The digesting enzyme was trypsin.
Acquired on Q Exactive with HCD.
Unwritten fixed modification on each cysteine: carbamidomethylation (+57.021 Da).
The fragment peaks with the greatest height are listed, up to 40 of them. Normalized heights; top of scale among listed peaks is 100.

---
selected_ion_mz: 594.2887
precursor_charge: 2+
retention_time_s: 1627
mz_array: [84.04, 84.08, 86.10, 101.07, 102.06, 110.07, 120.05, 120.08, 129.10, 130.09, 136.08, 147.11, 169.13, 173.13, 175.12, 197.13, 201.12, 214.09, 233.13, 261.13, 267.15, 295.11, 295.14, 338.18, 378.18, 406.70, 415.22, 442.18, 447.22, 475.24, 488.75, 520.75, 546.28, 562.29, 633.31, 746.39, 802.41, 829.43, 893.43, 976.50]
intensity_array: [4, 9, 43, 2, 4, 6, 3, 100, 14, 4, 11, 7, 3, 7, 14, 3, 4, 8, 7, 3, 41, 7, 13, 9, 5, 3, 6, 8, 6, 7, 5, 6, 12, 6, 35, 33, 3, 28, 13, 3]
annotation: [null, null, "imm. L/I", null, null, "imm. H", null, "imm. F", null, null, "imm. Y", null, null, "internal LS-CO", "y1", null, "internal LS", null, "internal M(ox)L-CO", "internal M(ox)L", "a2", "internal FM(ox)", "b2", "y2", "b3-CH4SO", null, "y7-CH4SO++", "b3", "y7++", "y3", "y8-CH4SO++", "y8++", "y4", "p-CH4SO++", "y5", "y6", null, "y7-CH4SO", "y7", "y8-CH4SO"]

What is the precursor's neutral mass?
1186.563 Da, the result of (m/z minus 1.00728) times 2.

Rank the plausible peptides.
FFM(ox)LSAHYR
Confidence: 99%

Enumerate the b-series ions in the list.
b2 and b3.

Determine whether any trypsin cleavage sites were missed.
No missed sites.

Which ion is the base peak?
m/z 120.08 is due to imm. F, that is, the immonium ion of phenylalanine.